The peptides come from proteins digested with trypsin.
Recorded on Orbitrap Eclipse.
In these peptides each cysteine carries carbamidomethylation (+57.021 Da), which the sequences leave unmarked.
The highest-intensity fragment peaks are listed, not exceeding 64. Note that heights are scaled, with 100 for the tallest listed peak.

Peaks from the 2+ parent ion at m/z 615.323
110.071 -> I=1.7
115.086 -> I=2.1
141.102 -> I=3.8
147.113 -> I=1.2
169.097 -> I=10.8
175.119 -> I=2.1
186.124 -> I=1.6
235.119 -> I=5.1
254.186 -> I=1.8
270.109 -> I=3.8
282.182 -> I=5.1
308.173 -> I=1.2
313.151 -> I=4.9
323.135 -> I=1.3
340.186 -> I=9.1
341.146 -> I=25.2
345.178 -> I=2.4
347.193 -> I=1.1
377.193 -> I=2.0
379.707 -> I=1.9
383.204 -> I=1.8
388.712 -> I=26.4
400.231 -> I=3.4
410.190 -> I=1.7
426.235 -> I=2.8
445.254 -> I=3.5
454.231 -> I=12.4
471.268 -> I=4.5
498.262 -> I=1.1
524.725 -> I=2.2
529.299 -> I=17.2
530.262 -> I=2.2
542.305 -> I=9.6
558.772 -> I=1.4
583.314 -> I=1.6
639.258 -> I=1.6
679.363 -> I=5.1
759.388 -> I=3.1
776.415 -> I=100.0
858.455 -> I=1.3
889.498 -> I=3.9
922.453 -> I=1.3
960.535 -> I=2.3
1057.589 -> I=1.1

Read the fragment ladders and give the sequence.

Precursor record: m/z 615.323 | charge 2+ | neutral mass 1228.631 Da.

y series | from C-terminus | start H2O + H+ (19.018):
y1 175.119: +156.101 = R
y3 400.231: +225.112 = a gap that could be P + Q
y4 471.268: +71.037 = A
y5 542.305: +71.037 = A
y6 679.363: +137.058 = H
y7 776.415: +97.052 = P
y8 889.498: +113.083 = L/I
y9 960.535: +71.037 = A
y10 1057.589: +97.054 = P
Mass difference, last y ion to MH+: 172.05 = a gap that could be D + G

We read the b series from the N-terminus, starting from a proton (1.007):
b? 270.109: +269.102 = a gap, not read here
b? 341.146: +71.037 = A
b? 454.231: +113.085 = L/I

Putting the steps together: [gap 172.05]PALPHAA[gap 225.112]R. This is not a full sequence. I and L are not distinguished.

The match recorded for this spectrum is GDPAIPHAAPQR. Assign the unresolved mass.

GD weighs 172.048, for the gap of 172.05.
PQ weighs 225.111, for the gap of 225.112.
Peptide mass: 1228.631 Da (calculated).

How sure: high, 99%
Peak identities:
776.415,y7
388.712,y7 2+
341.146,b4
529.299,y10 2+
454.231,b5
169.097,internal PA
542.305,y5
340.186,y6 2+
235.119,internal PH
282.182,internal PAI
679.363,y6
313.151,a4
471.268,y4
889.498,y8
141.102,internal PA-CO
270.109,b3
445.254,y8 2+
400.231,y3
426.235,a5
960.535,y9
175.119,y1
377.193,internal PHAA
383.204,y3-NH3
110.071,immonium H
323.135,b4-H2O
1057.589,y10